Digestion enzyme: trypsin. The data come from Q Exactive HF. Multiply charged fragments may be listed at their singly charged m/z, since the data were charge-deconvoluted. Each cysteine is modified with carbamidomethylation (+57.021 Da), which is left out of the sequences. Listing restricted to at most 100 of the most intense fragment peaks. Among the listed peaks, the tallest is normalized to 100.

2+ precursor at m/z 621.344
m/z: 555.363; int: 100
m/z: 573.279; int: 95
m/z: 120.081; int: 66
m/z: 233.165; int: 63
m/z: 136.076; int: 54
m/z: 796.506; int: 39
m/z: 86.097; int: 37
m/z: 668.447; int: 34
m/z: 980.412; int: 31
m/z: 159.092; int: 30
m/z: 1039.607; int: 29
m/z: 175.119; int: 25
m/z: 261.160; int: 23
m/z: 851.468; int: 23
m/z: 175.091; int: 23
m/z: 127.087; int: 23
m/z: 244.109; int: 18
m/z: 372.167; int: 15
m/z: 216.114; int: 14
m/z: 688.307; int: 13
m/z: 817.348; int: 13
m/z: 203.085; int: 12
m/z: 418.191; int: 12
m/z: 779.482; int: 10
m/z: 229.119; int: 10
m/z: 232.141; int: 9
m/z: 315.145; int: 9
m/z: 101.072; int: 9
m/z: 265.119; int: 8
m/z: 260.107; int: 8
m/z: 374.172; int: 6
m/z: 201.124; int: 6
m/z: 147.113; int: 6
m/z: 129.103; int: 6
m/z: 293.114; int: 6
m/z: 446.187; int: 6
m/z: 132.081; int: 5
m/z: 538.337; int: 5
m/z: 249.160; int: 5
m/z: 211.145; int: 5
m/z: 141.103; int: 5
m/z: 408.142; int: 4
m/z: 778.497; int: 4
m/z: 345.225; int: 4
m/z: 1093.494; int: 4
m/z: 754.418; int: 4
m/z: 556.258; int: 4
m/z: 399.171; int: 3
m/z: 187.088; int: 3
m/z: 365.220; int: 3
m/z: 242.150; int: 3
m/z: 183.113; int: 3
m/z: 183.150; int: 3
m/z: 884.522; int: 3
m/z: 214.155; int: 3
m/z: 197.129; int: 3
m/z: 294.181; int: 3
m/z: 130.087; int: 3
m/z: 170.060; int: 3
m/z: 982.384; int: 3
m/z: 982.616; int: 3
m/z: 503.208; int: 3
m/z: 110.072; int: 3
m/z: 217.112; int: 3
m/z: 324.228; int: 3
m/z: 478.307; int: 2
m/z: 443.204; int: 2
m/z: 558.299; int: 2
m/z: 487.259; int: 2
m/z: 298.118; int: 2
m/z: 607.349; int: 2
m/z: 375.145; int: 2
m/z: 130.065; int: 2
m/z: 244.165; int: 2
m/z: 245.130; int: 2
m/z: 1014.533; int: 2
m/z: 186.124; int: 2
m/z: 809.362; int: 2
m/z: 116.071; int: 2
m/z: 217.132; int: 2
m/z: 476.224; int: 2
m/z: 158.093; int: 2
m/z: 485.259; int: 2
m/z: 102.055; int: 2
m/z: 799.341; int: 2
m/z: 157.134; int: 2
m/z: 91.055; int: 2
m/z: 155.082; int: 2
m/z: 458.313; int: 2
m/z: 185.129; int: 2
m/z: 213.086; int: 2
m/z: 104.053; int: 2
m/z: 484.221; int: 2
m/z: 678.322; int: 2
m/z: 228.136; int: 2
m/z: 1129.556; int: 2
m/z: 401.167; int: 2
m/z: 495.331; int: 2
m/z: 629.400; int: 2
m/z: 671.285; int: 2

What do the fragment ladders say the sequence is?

Charge 2+ and m/z 621.344 put the neutral mass of the precursor at 1240.673 Da.

y series (read from the C-terminus; start 19.018, water plus a proton):
y1 175.119: +156.101 = R
y2 232.141: +57.022 = G
y3 345.225: +113.084 = L/I
y4 458.313: +113.088 = L/I
y5 555.363: +97.050 = P
y6 668.447: +113.084 = L/I
y7 796.506: +128.059 = Q
y9 1039.607: +243.101 = possibly D + Q, or E + N, or G + W (order not shown)
From: last y ion; to: whole peptide (MH+); difference: 202.07 = possibly A + M, or D + S (order not shown)

b-ion series, N-terminus onward, starting at 1.007 (a proton):
b2 203.085: +202.078 = possibly A + M, or D + S, or T + T (order not shown)
b3 260.107: +57.022 = G
b4 446.187: +186.080 = W

These singly charged ions give only part of the sequence: [202.078]GWQLPLLGR. I and L are not distinguished.

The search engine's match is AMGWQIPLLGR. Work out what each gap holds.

202.078 Da is AM, whose residues add up to 202.078.
The peptide's calculated mass is 1240.675 Da.

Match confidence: 0.99
Explained peaks: 175.119 y1 | 232.141 y2 | 345.225 y3 | 458.313 y4 | 555.363 y5 | 668.447 y6 | 796.506 y7 | 1039.607 y9 | 203.085 b2 | 260.107 b3 | 446.187 b4 | 158.093 y1-NH3 | 538.337 y5-NH3 | 779.482 y7-NH3 | 175.091 a2 | 418.191 a4 | 324.228 internal-IPL | 372.167 internal-GWQ | 503.208 internal-MGWQ | 86.097 imm. L/I | 101.072 imm. Q | 104.053 imm. M | 159.092 imm. W